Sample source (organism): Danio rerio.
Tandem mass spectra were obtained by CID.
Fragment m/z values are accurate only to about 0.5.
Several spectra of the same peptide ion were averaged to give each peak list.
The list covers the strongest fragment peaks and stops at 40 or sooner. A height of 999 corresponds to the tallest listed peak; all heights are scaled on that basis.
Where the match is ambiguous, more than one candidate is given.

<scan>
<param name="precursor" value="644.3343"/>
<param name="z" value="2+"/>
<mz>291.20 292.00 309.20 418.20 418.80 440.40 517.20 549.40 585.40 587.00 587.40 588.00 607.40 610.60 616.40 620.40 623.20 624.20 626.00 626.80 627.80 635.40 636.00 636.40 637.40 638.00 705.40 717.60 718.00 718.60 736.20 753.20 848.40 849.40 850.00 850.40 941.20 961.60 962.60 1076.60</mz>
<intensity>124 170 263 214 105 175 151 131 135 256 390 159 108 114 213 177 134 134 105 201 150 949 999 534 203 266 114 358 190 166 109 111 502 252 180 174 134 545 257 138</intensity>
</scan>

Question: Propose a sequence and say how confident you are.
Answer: {"NPDIMTVVAEAK": "secure"}

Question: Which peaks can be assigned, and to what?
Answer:
418.20 → y4
517.20 → y5 +V
616.40 → y6 +V
717.60 → y7 +T
848.40 → y8 +M
961.60 → y9 +I
1076.60 → y10 +D
587.40 → y11^2+ +P
440.40 → b4
309.20 → b3-H2O
635.40 → precursor-H2O^2+
849.40 → y8 13C
962.60 → y9 13C

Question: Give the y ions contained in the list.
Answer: y4, y5, y6, y7, y8, y9, y10 and y11.

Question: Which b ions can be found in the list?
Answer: b4.